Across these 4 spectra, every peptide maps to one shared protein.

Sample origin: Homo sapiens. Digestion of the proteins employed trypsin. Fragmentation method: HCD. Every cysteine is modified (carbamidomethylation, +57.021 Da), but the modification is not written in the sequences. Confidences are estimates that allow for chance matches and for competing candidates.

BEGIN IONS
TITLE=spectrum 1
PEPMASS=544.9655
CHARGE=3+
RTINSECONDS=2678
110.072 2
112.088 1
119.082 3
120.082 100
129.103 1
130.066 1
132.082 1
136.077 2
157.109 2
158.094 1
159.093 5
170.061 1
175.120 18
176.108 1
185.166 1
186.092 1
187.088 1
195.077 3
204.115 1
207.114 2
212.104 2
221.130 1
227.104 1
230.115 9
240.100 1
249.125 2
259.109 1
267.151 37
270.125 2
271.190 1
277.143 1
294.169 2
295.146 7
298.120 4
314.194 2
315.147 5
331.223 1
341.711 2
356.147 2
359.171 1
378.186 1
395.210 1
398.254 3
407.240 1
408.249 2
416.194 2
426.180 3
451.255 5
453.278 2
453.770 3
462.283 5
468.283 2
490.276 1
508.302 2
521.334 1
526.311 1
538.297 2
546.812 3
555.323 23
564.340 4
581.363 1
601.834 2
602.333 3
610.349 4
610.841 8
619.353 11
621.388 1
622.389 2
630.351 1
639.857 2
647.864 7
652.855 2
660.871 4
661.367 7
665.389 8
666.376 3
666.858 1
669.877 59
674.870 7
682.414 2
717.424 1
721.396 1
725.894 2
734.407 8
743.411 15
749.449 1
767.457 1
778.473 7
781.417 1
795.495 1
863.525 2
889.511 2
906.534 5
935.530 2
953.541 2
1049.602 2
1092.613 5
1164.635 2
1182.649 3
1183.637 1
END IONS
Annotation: 175.120 = y1 +R, 331.223 = y2 +R, 468.283 = y3 +H, 581.363 = y4 +L, 682.414 = y5 +T, 341.711 = y5++, 795.495 = y6 +L, 398.254 = y6++, 462.283 = y7++ +Q, 555.323 = y8++ +W, 619.353 = y9++ +Q, 669.877 = y10++ +T, 743.411 = y11++ +F, 295.146 = b2 +FF, 157.109 = y1-H2O, 158.094 = y1-NH3, 314.194 = y2-NH3, 451.255 = y3-NH3, 564.340 = y4-NH3, 665.389 = y5-NH3, 778.473 = y6-NH3, 906.534 = y7-NH3, 453.278 = y7-H2O++, 453.770 = y7-NH3++, 1092.613 = y8-NH3, 546.812 = y8-NH3++, 610.349 = y9-H2O++, 610.841 = y9-NH3++, 660.871 = y10-H2O++, 661.367 = y10-NH3++, 734.407 = y11-H2O++, 378.186 = b3-H2O, 267.151 = a2, 212.104 = internal TQ-H2O, 221.130 = internal FT-CO, 230.115 = internal TQ, 249.125 = internal FT, 294.169 = internal HR, 315.147 = internal QW, 416.194 = internal TQW, 508.302 = internal TLHR, 110.072 = imm(H), 112.088 = imm(R-NH3), 120.082 = imm(F), 159.093 = imm(W)
Peptide matches:
  FFTQWQLTLHRR	confident, 99%

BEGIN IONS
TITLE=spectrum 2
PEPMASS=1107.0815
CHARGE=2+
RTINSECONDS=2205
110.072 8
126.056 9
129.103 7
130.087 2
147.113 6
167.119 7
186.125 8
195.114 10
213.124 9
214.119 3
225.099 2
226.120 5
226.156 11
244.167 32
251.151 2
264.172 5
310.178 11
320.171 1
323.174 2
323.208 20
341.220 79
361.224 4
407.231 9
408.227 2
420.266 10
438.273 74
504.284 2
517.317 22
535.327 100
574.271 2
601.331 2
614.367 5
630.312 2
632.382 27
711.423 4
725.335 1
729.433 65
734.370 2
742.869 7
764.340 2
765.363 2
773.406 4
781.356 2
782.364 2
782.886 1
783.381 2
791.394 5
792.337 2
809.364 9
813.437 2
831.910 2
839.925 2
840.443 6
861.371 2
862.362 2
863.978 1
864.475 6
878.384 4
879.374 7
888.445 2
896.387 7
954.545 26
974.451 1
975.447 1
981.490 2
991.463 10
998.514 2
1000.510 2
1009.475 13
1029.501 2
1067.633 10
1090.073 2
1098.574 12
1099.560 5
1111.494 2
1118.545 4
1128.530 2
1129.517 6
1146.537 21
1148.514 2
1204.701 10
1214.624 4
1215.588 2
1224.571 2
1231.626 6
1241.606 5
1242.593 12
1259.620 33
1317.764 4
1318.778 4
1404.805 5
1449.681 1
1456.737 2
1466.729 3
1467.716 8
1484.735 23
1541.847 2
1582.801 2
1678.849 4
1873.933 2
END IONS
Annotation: 147.113 = y1 +K, 244.167 = y2 +P, 341.220 = y3 +P, 438.273 = y4 +P, 535.327 = y5 +P, 632.382 = y6 +P, 729.433 = y7 +P, 954.545 = y9 +PQ, 1067.633 = y10 +L, 1204.701 = y11 +H, 1317.764 = y12 +L, 1404.805 = y13 +S, 863.978 = y16++ +ANH, 214.119 = b2 +NV, 809.364 = b8, 896.387 = b9 +S, 1009.475 = b10 +L, 1146.537 = b11 +H, 1259.620 = b12 +L, 630.312 = b12++, 1484.735 = b14 +PQ, 742.869 = b14++, 791.394 = b15++ +P, 1678.849 = b16 +P, 839.925 = b16++, 888.445 = b17++ +P, 129.103 = y1-H2O, 130.087 = y1-NH3, 226.156 = y2-H2O, 323.208 = y3-H2O, 792.337 = b8-NH3, 878.384 = b9-H2O, 879.374 = b9-NH3, 991.463 = b10-H2O, 1128.530 = b11-H2O, 1129.517 = b11-NH3, 1241.606 = b12-H2O, 1242.593 = b12-NH3, 1466.729 = b14-H2O, 1467.716 = b14-NH3, 782.886 = b15-NH3++, 186.125 = a2, 1118.545 = a11, 1231.626 = a12, 1456.737 = a14, 1098.574 = parent-NH3++, 167.119 = internal PP-CO, 195.114 = internal PP, 225.099 = internal HS, 226.120 = internal PQ, 251.151 = internal LH, 323.174 = internal PQP, 110.072 = imm(H), 783.381 = b15-NH3++ isotope, 1318.778 = y12 isotope
Peptide matches:
  NVASDANHSLHLPQPPPPPPK	confident, 99%

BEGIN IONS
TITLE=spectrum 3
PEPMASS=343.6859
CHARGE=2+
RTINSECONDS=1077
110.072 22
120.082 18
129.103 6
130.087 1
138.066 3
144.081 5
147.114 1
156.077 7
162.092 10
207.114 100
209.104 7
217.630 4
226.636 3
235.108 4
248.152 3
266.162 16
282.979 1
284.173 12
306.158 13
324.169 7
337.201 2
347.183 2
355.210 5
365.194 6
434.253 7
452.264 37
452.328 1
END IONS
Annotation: 147.114 = y1 +K, 284.173 = y2 +H, 355.210 = y3 +A, 452.264 = y4 +P, 226.636 = y4++, 235.108 = b2 +SF, 129.103 = y1-H2O, 130.087 = y1-NH3, 266.162 = y2-H2O, 337.201 = y3-H2O, 434.253 = y4-H2O, 207.114 = a2, 209.104 = internal AH, 306.158 = internal PAH, 110.072 = imm(H), 120.082 = imm(F)
Peptide matches:
  SFPAHK	fairly confident, 95%

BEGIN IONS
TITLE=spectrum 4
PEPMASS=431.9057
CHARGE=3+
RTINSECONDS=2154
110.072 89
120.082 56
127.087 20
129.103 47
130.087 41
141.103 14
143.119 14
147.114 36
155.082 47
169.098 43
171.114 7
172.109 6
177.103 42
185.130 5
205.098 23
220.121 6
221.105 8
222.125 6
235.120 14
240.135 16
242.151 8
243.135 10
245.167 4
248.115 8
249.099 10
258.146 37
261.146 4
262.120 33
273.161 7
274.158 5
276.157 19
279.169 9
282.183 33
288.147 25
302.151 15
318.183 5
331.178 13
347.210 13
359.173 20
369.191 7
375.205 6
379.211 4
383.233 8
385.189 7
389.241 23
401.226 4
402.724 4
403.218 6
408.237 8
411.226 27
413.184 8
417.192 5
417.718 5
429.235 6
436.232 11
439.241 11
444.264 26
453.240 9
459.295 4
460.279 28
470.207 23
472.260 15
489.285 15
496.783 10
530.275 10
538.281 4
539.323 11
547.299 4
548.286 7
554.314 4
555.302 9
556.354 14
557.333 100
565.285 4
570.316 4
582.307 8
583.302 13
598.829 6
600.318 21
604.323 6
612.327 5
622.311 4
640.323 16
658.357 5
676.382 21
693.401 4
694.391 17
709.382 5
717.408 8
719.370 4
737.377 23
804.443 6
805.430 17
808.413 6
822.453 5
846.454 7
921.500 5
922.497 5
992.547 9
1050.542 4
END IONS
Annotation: 147.114 = y1 +K, 276.157 = y2 +Q[+0.9840], 389.241 = y3 +L, 460.279 = y4 +A, 557.333 = y5 +P, 279.169 = y5++, 694.391 = y6 +H, 822.453 = y7 +Q, 496.783 = y9++ +GL, 570.316 = y10++ +F, 598.829 = y11++ +G, 155.082 = b2 +PG, 302.151 = b3 +F, 359.173 = b4 +G, 472.260 = b5 +L, 600.318 = b6 +Q, 737.377 = b7 +H, 369.191 = b7++, 417.718 = b8++ +P, 453.240 = b9++ +A, 129.103 = y1-H2O, 130.087 = y1-NH3, 258.146 = y2-H2O, 805.430 = y7-NH3, 403.218 = y7-NH3++, 582.307 = b6-H2O, 719.370 = b7-H2O, 127.087 = a2, 274.158 = a3, 331.178 = a4, 444.264 = a5, 709.382 = a7, 141.103 = internal PA-CO, 143.119 = internal GL-CO, 169.098 = internal PA, 171.114 = internal GL, 177.103 = internal GF-CO, 185.130 = internal AL, 205.098 = internal GF, 235.120 = internal HP, 242.151 = internal LQ, 243.135 = internal LQ[+0.9840], 262.120 = internal GFG, 282.183 = internal PAL, 318.183 = internal FGL, 375.205 = internal GFGL, 379.211 = internal LQH, 411.226 = internal PALQ[+0.9840], 436.232 = internal GLQH, 110.072 = imm(H), 120.082 = imm(F)
Peptide matches:
  PGFGLQHPALQ[+0.9840]K	confident, 99%

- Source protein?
  Zinc finger and BTB domain-containing protein 39 (ZBTB39, O15060).

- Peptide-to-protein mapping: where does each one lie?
  SFPAHK (40-45), NVASDANHSLHLPQPPPPPPK (188-208), FFTQWQLTLHRR (409-420), PGFGLQHPALQK (570-581).

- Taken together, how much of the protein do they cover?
  Covered residues: 51/712 (7%).